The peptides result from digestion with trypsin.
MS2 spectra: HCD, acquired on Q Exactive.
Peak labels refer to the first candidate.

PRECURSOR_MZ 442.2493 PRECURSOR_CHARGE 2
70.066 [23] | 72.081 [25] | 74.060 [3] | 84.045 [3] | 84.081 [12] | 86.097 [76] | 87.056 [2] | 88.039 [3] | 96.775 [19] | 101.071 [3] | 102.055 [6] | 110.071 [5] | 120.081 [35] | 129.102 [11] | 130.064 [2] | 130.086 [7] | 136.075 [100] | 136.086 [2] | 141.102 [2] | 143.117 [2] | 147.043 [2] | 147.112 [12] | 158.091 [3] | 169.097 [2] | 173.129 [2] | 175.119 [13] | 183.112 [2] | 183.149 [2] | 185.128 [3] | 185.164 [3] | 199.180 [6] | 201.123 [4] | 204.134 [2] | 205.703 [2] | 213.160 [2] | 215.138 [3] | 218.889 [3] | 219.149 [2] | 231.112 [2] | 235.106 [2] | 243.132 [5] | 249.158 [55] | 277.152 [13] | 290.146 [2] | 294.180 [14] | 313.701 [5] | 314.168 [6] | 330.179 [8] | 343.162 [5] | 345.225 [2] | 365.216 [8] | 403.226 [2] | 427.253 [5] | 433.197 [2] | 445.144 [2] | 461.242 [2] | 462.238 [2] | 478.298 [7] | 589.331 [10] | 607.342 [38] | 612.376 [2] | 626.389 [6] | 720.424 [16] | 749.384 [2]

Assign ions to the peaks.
[(147.112, "y1 +K"), (294.180, "y2 +F"), (365.216, "y3 +A"), (478.298, "y4 +L"), (607.342, "y5 +E"), (720.424, "y6 +L"), (277.152, "b2 +YL"), (129.102, "y1-18"), (130.086, "y1-17"), (589.331, "y5-18"), (249.158, "a2"), (185.128, "internal LA"), (215.138, "internal LE-28"), (243.132, "internal LE"), (314.168, "internal ELA"), (427.253, "internal LELA"), (84.045, "E-18 immonium"), (84.081, "K-17 immonium"), (86.097, "L/I immonium"), (102.055, "E immonium"), (120.081, "F immonium"), (136.075, "Y immonium")]

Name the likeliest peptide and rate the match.
1. YLELAFK [99%]

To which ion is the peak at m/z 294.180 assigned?
That peak, m/z 294.180, is y2: the last 2 residues (FK), charge 1+.

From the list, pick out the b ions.
b2.